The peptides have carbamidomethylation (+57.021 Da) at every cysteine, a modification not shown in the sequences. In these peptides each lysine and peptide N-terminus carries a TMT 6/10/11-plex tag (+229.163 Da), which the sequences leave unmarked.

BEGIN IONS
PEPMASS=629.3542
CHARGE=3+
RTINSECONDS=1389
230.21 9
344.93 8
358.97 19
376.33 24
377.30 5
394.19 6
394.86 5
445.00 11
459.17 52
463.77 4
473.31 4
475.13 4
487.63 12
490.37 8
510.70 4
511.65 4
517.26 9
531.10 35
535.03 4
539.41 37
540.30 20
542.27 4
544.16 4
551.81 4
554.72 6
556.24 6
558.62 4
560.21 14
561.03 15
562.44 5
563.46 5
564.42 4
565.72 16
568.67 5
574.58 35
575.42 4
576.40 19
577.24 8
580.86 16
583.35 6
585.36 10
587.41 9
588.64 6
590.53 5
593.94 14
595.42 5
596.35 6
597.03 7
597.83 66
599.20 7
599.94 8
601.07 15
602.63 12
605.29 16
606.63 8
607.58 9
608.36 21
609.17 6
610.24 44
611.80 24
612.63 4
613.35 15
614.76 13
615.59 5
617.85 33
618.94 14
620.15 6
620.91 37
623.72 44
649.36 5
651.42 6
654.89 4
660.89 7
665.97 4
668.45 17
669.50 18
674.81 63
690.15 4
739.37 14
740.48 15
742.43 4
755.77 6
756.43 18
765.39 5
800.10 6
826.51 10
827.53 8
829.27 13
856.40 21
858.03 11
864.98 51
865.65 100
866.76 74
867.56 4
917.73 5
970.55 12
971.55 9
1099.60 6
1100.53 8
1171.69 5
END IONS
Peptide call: KEAEGSSAEYK
Match probability: 99%
Other possibilities: none close
Modifications: only the fixed ones | Formula: C74[13C]12H139N16[15N]3O27 | Mass error: +0.3 ppm | Explained intensity: 32% | Cleavages seen: 10 of 10 | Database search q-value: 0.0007 | Protein match: Nuclear autoantigenic sperm protein (NASP, P49321) | Peptide ends: one end was not made by the enzyme | Stretches of unproven order: none
Ions assigned:
- y1, 376.33
- y2, 539.41
- y3, 668.45
- y4, 739.37
- y5, 826.51
- y7, 970.55
- y8, 1099.60
- b1, 587.41
- b2(2+), 358.97
- b4(2+), 459.17
- b5(2+), 487.63
- b6(2+), 531.10
- b7(2+), 574.58
- b8(2+), 610.24
- b9(2+), 674.81
- y3-17, 651.42
- b8-18(2+), 601.07
- precursor-18(3+), 623.72
- y1 13C, 377.30
- y7 13C, 971.55

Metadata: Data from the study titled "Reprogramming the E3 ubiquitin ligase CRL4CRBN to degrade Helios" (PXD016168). The origin of the sample is Homo sapiens. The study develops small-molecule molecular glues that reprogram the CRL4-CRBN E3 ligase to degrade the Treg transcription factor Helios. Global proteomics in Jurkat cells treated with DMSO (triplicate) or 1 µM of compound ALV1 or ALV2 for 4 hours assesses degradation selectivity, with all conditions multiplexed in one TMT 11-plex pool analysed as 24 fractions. Experimental condition: run type: fraction series; strain: Jurkat; material: cells; health: T-cell acute lymphoblastic leukemia cell line; time: 4 hours; tmt channels: vehicle (DMSO) x3, ALV1 1 µM, ALV2 1 µM; fraction: 17. Enzyme used for proteolysis: trypsin. MS2 spectra: CID, acquired on Orbitrap Fusion Lumos. Expect fragment mass errors of up to 0.5 m/z.